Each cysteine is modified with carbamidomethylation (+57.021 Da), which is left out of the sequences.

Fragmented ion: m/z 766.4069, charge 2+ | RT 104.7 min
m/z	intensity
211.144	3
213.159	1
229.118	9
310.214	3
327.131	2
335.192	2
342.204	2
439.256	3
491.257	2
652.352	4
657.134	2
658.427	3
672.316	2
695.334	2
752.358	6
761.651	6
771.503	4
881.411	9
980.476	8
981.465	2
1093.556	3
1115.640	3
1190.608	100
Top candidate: DLLPLVEGCTVSTK
Posterior probability: 99%
Other contenders: none close
PTMs: only the fixed ones
Calculated monoisotopic mass: 1530.7963 Da
Mass error: +1.9 ppm
Explained intensity: 86%
Bonds covered: 8 of 13
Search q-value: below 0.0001
Observed mass: 1530.799 Da
Order not fixed by the main ion series: D1-L2, C9-V11, S12-K14
Peaks accounted for:
y11: 1190.608
y8: 881.411
b2: 229.118
y9: 980.476
y7: 752.358
y12(2+): 652.352
b4: 439.256
internal LP: 211.144
y10: 1093.556
internal PLV: 310.214
y6: 695.334
y3: 335.192
b3: 342.204
internal LV: 213.159

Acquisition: organism=Salmonella enterica subsp. enterica serovar Typhimurium str. 14028S. Enzyme: trypsin. The instrument in this experiment was Q Exactive.